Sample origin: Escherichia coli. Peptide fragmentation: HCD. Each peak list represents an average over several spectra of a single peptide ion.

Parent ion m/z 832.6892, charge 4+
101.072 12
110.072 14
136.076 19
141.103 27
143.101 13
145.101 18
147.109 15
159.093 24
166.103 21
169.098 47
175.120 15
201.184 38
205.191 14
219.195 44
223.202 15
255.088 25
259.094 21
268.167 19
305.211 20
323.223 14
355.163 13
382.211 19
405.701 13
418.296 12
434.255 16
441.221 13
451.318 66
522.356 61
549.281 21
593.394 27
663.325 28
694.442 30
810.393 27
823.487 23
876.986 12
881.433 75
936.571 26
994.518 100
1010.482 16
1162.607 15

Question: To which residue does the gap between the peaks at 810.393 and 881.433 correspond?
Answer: The observed gap, 71.040, agrees with the residue mass of alanine (A), 71.037.

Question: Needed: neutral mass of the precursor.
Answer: Neutral mass = 4 × (m/z − 1.00728) = 3326.728 Da.

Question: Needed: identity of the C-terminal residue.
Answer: K, that is, lysine.

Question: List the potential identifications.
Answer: (+304.21)-EN(+0.98)NFALPAVNC(+57.02)VGTDSINAVLETAAK(+304.21)
Reliability: 90%
Other possibilities: (+304.21)-ENN(+0.98)FALPAVNC(+57.02)VGTDSINAVLETAAK(+304.21), 10%
These differ only in where the modification sits.

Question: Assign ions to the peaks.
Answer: 994.518 (b6) | 881.433 (b5) | 451.318 (y1) | 522.356 (y2) | 169.098 (int. PA) | 694.442 (y4) | 663.325 (b3) | 593.394 (y3) | 141.103 (int. PA-CO) | 810.393 (b4) | 936.571 (y6) | 823.487 (y5) | 549.281 (b2) | 305.211 (intact tag) | 268.167 (int. PAV) | 382.211 (int. PAVN) | 434.255 (b1) | 1162.607 (b8)

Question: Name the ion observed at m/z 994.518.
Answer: What appears at m/z 994.518 is b6, namely the first 6 residues (ENNFAL), charge 1+.

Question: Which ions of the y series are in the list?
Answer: y1, y2, y3, y4, y5 and y6.

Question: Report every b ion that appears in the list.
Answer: b1, b2, b3, b4, b5, b6 and b8.

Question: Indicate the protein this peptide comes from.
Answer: Fructose-bisphosphate aldolase class 2 (fbaA, P0AB71), residues 27 to 52.